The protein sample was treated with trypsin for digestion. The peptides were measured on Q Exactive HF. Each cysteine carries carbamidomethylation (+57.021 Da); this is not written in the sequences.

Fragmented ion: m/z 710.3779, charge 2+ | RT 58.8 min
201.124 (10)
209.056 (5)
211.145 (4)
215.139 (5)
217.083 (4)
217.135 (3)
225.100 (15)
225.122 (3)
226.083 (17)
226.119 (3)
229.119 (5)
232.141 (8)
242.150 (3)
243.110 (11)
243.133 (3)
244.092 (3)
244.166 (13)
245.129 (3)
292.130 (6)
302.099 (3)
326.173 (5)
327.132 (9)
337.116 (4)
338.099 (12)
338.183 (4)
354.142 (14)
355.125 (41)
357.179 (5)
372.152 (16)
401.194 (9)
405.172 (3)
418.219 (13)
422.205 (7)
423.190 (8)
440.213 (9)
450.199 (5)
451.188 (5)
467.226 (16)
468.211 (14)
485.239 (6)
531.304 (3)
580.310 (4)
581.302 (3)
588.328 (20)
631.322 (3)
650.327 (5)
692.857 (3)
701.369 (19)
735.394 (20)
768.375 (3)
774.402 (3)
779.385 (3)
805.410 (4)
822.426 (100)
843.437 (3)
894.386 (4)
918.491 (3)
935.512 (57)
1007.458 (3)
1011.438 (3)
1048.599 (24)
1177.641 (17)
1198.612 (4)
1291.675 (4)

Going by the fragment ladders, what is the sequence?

The precursor, m/z 710.3779 with charge state 2+, has neutral mass 1418.741 Da.

y-ion ladder, read starting at the C-terminus, from H2O plus a proton (19.018):
y2 232.141: +213.123 = a gap that fits G + R, or N + V (order open)
y3 418.219: +186.078 = W
y4 531.304: +113.085 = L/I
y5 588.328: +57.024 = G
y6 735.394: +147.066 = F
y7 822.426: +87.032 = S
y8 935.512: +113.086 = L/I
y9 1048.599: +113.087 = L/I
y10 1177.641: +129.042 = E
y11 1291.675: +114.034 = N
Final y -> MH+: 128.07 = Q

b series, read from the N-terminus, beginning at a proton (1.007):
b2 243.110: +242.103 = a gap that fits N + Q (order open)
b3 372.152: +129.042 = E
b4 485.239: +113.087 = L/I

Reading, N- to C-terminus: QNELLSFGLW<213.123> (unresolved stretches are given as masses). Mass does not tell L from I, so L stands for either.

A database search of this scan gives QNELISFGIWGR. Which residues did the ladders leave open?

GR weighs 213.123, for the gap of 213.123.
Calculated mass 1418.731 Da; observed 1418.741 Da.

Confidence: 99%
What each peak is: 201.124 (internal IS), 215.139 (internal EL-28), 225.100 (b2-18), 225.122 (internal EL-18), 226.083 (b2-17), 232.141 (y2), 243.110 (b2), 243.133 (internal EL), 244.092 (internal NE), 292.130 (internal SFG), 354.142 (b3-18), 355.125 (b3-17), 357.179 (internal NEL), 372.152 (b3), 401.194 (y3-17), 418.219 (y3), 467.226 (b4-18), 468.211 (b4-17), 485.239 (b4), 531.304 (y4), 580.310 (b5-18), 588.328 (y5), 701.369 (precursor-18^2), 735.394 (y6), 805.410 (y7-17), 822.426 (y7), 918.491 (y8-17), 935.512 (y8), 1048.599 (y9), 1177.641 (y10), 1291.675 (y11)